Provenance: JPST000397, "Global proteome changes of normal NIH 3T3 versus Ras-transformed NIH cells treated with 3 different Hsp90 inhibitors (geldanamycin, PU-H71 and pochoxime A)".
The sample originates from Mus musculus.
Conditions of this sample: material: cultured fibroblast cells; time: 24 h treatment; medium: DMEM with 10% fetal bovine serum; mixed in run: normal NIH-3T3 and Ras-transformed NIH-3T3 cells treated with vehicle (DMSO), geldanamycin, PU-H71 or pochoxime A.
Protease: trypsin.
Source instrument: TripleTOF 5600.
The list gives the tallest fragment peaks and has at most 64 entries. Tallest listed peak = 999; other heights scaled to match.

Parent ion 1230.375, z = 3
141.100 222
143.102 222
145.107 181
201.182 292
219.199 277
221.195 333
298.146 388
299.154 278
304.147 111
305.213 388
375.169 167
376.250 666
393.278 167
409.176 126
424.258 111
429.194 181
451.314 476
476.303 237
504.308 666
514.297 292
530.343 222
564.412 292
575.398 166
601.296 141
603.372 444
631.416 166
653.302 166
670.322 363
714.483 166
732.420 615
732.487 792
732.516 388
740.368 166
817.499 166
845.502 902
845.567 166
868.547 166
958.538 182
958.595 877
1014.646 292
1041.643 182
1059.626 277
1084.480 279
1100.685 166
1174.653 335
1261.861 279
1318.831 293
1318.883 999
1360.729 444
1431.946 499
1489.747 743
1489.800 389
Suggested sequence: [+304.2054]-AQVEIITDGEEPAEMIQVLGPK[+304.2054]PALK[+304.2054] (99%)
Elemental formula: C144[13C]21H278N39[15N]3O49S
Matched intensity: 61%
Bond coverage: 16 of 25
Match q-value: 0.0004
From protein: Macrophage-capping protein (Capg, P24452)
Organism: Mus musculus
Order not shown by the fragments: G9-E10, P12-V18, P21-K22, P23-A24
Ions assigned:
141.100 222 ?
143.102 222 ?
145.107 181 ?
201.182 292 ?
219.199 277 ?
221.195 333 ?
298.146 388 ?
299.154 278 ?
304.147 111 ?
305.213 388 cleaved tag
375.169 167 ?
376.250 666 b1
393.278 167 ?
409.176 126 ?
424.258 111 ?
429.194 181 ?
451.314 476 y1
476.303 237 ?
504.308 666 b2
514.297 292 ?
530.343 222 ?
564.412 292 y2
575.398 166 ?
601.296 141 ?
603.372 444 b3
631.416 166 y6²⁺
653.302 166 ?
670.322 363 internal-PAEMIQ
714.483 166 y4-H2O
732.420 615 b4
732.487 792 y4
732.516 388 ?
740.368 166 ?
817.499 166 ?
845.502 902 b5
845.567 166 ?
868.547 166 ?
958.538 182 ?
958.595 877 b6
1014.646 292 ?
1041.643 182 b7-H2O
1059.626 277 b7
1084.480 279 ?
1100.685 166 y15²⁺
1174.653 335 b8
1261.861 279 y6
1318.831 293 ?
1318.883 999 y7
1360.729 444 b10
1431.946 499 y8
1489.747 743 b11
1489.800 389 ?